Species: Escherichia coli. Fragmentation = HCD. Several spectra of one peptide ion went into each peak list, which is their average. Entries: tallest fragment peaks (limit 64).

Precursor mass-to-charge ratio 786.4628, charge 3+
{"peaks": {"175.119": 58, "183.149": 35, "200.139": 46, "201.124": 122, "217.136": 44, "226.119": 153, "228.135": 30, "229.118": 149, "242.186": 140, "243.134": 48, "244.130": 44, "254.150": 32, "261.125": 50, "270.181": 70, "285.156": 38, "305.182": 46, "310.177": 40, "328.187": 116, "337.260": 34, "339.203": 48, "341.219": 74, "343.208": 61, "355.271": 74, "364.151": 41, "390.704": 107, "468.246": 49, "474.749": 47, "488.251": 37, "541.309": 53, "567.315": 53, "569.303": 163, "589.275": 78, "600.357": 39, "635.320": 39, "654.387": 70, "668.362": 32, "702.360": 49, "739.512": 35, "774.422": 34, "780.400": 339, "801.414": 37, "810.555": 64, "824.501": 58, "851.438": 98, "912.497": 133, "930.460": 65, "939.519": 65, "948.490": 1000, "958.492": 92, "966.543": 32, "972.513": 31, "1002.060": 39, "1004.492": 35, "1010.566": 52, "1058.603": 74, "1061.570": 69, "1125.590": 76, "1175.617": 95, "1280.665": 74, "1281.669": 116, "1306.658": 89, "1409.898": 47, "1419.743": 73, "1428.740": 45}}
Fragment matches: 175.119 y1, 343.208 y3, 569.303 y5, 285.156 y5++, 780.400 y7, 390.704 y7++, 851.438 y8, 948.490 y9, 474.749 y9++, 1061.570 y10, 1175.617 y11, 1306.658 y12, 1419.743 y13, 774.422 y14++, 966.543 y18++, 1002.060 y19++, 1058.603 y20++, 242.186 b2, 355.271 b3, 739.512 b7, 1409.898 b13, 337.260 b3-H2O, 200.139 internal-AK, 201.124 internal-SI, 228.135 internal-NL
Peptide: LKLASILAKLMNLPAPNPEAPR, confident
Calculated monoisotopic mass: 2356.3665 Da; From protein: Acetyl-coenzyme A carboxylase carboxyl transferase subunit beta (accD, P0A9Q5); Protein positions: 268-289; Protein's organism: Escherichia coli; Residues the ladder does not order: L1-K2, S5-L7, P16-N17, P18-E19, A20-P21